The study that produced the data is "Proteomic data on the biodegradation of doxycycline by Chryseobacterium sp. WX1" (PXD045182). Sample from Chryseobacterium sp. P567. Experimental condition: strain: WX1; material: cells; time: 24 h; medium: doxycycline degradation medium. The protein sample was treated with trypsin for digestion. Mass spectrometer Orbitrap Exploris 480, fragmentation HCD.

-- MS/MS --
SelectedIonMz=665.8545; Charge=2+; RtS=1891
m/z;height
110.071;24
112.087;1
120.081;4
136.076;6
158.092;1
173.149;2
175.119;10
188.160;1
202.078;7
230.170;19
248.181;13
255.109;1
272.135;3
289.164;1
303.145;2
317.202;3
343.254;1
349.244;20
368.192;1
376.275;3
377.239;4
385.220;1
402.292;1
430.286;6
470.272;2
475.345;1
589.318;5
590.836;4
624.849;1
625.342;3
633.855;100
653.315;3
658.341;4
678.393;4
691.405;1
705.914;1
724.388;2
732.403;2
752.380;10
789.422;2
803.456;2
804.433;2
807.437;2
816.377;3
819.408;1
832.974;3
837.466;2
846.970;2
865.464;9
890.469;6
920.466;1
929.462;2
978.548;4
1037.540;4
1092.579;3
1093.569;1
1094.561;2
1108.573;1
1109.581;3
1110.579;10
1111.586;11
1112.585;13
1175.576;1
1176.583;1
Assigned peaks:
633.855 → prec-CH4SO++
349.244 → a1
230.170 → cleaved tag
175.119 → y1
752.380 → b4-CH4SO
865.464 → b5-CH4SO
136.076 → imm. Y
890.469 → y7-CH4SO
589.318 → b3-CH4SO
678.393 → y5
377.239 → b1
978.548 → b6-CH4SO
120.081 → imm. F
816.377 → b4
272.135 → y2-NH3
653.315 → b3
807.437 → y6
929.462 → b5
789.422 → y6-H2O
158.092 → y1-NH3
112.087 → imm. R-NH3
385.220 → y3-NH3
289.164 → y2
Best hit: [+229.1629]-FM[+15.9949]EYILNR
Estimated probability: 0.99
Mods: a TMT 6/10/11-plex tag on the N-terminus and oxidation on M2; Molecular formula: C58[13C]4H96N13[15N]O16S; Calculated mass: 1329.6954 Da; Mass error: -0.7 ppm; Share of listed intensity explained: 59%; Backbone bonds with an ion: 7 of 7